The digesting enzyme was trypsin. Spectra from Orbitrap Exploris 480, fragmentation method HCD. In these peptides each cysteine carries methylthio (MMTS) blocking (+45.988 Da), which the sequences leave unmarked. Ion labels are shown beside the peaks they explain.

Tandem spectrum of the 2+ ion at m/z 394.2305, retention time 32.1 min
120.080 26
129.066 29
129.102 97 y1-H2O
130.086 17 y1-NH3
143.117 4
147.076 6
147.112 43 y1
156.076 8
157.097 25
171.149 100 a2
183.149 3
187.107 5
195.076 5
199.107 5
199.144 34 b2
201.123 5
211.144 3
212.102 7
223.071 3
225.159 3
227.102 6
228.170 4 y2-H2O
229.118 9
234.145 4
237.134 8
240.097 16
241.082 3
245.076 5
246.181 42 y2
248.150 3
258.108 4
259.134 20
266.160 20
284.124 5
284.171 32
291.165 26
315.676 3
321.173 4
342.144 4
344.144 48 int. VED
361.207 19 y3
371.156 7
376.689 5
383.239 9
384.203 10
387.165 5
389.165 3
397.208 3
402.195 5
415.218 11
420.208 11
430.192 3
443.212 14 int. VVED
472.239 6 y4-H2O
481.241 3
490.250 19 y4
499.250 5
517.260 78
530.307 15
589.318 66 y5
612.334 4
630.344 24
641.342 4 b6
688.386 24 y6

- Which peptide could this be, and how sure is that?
  VVVEDVK 0.99

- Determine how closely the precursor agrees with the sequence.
  The computed m/z is 394.2316; the error is therefore -2.9 ppm.